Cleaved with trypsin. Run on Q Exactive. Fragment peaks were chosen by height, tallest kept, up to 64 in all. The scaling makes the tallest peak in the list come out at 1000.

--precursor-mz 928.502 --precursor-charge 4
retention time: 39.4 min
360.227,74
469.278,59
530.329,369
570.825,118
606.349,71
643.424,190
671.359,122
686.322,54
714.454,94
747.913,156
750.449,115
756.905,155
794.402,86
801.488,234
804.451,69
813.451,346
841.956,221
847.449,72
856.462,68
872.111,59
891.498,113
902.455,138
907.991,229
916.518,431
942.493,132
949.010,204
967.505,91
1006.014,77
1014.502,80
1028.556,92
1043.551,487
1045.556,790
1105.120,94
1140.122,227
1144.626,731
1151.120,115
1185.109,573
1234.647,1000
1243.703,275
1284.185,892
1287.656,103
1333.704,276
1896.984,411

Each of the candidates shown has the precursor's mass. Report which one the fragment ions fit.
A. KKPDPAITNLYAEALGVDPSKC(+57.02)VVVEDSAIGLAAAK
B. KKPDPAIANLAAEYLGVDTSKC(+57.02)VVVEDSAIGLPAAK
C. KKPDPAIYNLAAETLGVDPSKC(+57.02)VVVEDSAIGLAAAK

Candidate C: KKPDPAIYNLAAETLGVDPSKC(+57.02)VVVEDSAIGLAAAK.

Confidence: secure
Fragment matches:
360.23  y4+
530.33  y6+
643.42  y7+
714.45  y8+
801.49  y9+
916.52  y10+
1045.56  y11+
1144.63  y12+
1243.70  y13+
907.99  y18++
1043.55  y21++
469.28  b4+
750.45  b7+
570.83  b10++
606.35  b11++
756.91  b14++
813.45  b15++
841.96  b16++
891.50  b17++
1896.98  b18+
949.01  b18++
1185.11  b22++
1234.65  b23++
1284.19  b24++
856.46  b24+++
1333.70  b25++
747.91  b14-H2O++
804.45  b15-H2O++
671.36  internal PSKC(+57.02)VV